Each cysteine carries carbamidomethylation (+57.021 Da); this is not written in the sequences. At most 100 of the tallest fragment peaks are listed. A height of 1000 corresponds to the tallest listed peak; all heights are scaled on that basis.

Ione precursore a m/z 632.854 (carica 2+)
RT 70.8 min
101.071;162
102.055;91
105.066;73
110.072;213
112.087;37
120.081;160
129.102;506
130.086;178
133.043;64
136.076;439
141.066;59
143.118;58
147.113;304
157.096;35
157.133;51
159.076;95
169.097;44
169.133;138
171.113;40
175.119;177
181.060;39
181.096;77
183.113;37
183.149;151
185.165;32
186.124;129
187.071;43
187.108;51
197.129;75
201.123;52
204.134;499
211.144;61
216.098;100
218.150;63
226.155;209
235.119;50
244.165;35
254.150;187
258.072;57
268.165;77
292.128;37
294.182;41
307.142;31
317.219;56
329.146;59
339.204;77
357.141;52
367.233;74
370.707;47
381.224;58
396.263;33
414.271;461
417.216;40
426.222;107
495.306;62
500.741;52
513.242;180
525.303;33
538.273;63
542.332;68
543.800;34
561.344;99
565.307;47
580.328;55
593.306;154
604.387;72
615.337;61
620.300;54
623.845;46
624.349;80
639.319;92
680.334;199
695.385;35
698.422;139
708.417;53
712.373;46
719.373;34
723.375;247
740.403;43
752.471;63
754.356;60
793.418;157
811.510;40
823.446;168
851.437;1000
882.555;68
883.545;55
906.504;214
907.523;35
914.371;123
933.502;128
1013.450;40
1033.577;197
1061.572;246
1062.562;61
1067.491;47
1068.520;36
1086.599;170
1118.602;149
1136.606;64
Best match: [+27.9949]-DNVRPLQPLGK
ID confidence: very likely
Mods: formylation on the N-terminus
Formula: C55H93N17O17
Calculated mass: 1263.6935 Da
Share of listed intensity explained: 49%
Bonds covered: 9 of 10
Protein match: Carbonic anhydrase 4 (Ca4, Q64444)
Residues: 261-271
Measured neutral mass: 1263.693 Da
Residues the ladder does not order: P5-L6
What each peak is:
ion	m/z
Imm-Q	101.071
Imm-R-NH3	112.087
y_1-H2O	129.102
y_1-NH3	130.086
y_1	147.113
y_2-H2O	186.124
y_2-NH3	187.108
y_2	204.134
b_2	258.072
internal-PLG	268.165
y_3	317.219
a_3	329.146
internal-PLQ	339.204
b_3	357.141
y_4-H2O	396.263
y_4	414.271
b_7-H2O++	417.216
b_7++	426.222
internal-RPLQ	495.306
b_4	513.242
y_5-NH3	525.303
y_5	542.332
y_10++	561.344
parent-H2O++	623.845
parent-NH3++	624.349
a_6	695.385
b_6	723.375
y_7	752.471
a_7	823.446
b_7	851.437
a_9	1033.577
b_9	1061.572
b_10	1118.602

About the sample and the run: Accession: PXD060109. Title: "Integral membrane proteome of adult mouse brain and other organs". organism=Mus musculus. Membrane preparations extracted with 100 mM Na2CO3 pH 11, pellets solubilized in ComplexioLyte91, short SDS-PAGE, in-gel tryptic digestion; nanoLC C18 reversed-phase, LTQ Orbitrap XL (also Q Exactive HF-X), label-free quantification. The sample: genotype: wild type; material: kidney; extract: integral membrane fraction (carbonate-extracted); time: adult. Enzyme used for proteolysis: trypsin.